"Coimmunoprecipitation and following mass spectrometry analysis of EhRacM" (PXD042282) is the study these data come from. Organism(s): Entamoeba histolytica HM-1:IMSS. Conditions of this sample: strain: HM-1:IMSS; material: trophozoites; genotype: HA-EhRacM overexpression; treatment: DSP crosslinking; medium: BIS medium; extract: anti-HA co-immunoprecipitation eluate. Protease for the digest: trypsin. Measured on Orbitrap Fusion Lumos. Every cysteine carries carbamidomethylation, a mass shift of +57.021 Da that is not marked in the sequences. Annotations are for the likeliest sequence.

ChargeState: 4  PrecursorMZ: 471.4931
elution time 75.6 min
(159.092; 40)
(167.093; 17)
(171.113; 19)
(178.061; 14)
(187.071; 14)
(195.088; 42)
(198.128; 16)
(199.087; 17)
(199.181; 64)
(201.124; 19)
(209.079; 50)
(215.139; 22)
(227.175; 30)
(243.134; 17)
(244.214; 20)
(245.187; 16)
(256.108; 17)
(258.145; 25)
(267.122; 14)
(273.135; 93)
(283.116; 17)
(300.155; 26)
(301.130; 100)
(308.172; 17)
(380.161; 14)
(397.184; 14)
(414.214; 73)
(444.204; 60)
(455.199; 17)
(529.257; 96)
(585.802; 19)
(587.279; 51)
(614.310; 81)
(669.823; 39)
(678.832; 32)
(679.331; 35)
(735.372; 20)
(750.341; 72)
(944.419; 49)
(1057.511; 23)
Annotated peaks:
immonium W: 159.092
internal-GH-CO: 167.093
internal-GL: 171.113
internal-EG: 187.071
internal-GH: 195.088
internal-IL-CO: 199.181
internal-LE-CO: 215.139
internal-IL: 227.175
internal-LE: 243.134
y2-H2O: 258.145
a2: 273.135
b2-H2O: 283.116
internal-LEG: 300.155
b2: 301.130
internal-LGH: 308.172
b3-NH3: 397.184
b3: 414.214
y7++: 444.204
y9++: 529.257
y10++: 585.802
y5: 587.279
y11++: 614.310
y12-H2O++: 669.823
y12++: 678.832
y12++ iso1: 679.331
y13++: 735.372
y6: 750.341
y8: 944.419
y9: 1057.511
Peptide call: NWILEGLLGHYSSHEK - 99%
Precursor error: +3.2 ppm
Share of listed intensity explained: 85%
Bonds covered: 10 of 15
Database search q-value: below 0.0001
Protein match: Aminopeptidase (EHI_008380, C4M0L4)
Residues: 766-781
Precursor neutral mass: 1881.943 Da
Order not shown by the fragments: N1-W2, S12-K16